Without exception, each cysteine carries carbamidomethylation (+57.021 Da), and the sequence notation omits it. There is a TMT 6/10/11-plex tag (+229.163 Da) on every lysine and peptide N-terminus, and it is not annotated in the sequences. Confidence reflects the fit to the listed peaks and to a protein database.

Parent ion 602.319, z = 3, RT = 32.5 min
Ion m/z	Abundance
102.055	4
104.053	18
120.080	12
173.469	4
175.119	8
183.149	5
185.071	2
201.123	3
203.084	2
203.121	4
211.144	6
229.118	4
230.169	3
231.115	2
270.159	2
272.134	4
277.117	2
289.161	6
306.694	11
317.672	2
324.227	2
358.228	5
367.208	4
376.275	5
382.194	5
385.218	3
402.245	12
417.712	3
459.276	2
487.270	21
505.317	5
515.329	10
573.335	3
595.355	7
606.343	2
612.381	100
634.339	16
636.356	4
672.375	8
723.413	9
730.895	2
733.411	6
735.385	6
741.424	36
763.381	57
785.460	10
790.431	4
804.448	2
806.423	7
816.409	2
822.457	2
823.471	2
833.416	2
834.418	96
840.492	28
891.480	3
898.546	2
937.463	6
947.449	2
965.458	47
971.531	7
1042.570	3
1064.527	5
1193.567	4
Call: QEFEAMVEPLLNR [0.99]
Modified residues: only the fixed ones | Theoretical neutral mass: 1803.9392 Da | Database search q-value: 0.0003 | Protein: Uncharacterized protein (CTHT_0029880, G0S8H3) | Residues: 302-314 | Neutral mass: 1803.935 Da | Residues the ladder does not order: none
Assigned peaks:
102.06: immonium E
104.05: immonium M
120.08: immonium F
175.12: y1
183.15: internal PL-CO
201.12: internal VE-CO
203.08: internal AM
203.12: internal MV-CO
211.14: internal PL
229.12: internal VE
230.17: cleaved tag
231.12: internal MV
272.13: y2-NH3
277.12: internal EF
289.16: y2
306.69: y5++
324.23: internal PLL
358.23: b1
385.22: y3-NH3
402.25: y3
459.28: a2
487.27: b2
515.33: y4
595.36: y5-NH3
606.34: a3
612.38: y5
634.34: b3
723.41: y6-H2O
735.39: a4
741.42: y6
763.38: b4
806.42: a5
816.41: b5-H2O
823.47: y7-NH3
834.42: b5
840.49: y7
937.46: a6
947.45: b6-H2O
965.46: b6
971.53: y8
1042.57: y9
1064.53: b7
1193.57: b8

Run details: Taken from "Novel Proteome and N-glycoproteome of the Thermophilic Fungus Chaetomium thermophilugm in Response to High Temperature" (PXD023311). The origin of the sample is Thermochaetoides thermophila. Sample conditions: strain: CGMCC 3.17990; material: mycelium; medium: CCM medium; time: 3 days growth; temperature: 30, 50 and 55 °C mixed in one TMT set; fraction: 18. The peptides come from proteins digested with trypsin. Peptides were fragmented with HCD and the spectra were recorded on Q Exactive Plus.